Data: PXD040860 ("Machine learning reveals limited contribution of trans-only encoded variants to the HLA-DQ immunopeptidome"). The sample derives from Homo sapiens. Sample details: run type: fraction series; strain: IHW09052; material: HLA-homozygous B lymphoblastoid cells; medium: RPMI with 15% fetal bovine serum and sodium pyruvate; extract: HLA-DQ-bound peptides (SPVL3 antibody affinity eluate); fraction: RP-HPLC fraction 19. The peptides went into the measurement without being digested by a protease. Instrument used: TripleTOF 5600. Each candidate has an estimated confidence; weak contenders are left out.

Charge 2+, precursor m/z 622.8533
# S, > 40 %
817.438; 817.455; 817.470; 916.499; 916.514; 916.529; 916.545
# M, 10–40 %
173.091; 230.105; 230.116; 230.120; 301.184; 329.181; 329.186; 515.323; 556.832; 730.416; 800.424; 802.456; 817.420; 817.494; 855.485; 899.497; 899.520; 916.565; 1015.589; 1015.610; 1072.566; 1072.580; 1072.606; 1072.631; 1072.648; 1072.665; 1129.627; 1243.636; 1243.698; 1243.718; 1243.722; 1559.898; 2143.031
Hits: {"TAGVVSTNLIRN": "99%"}
Formula: C52H93N17O18
Precursor error: +2.9 ppm
Backbone bonds with an ion: 7 of 11
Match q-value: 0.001
Protein: HLA class II histocompatibility antigen, DP beta 1 chain (HLA-DPB1, P04440)
Species: Homo sapiens
Residues whose order the peaks leave open: T1-A2, T7-N8, L9-R11
Fragment assignments:
b2: 173.091
b3: 230.116
a4: 301.184
b4: 329.181
y4: 515.323
b11 2+: 556.832
y6: 730.416
y7-NH3: 800.424
y7: 817.455
y8-NH3: 899.497
y8: 916.514
y9: 1015.589
y10: 1072.606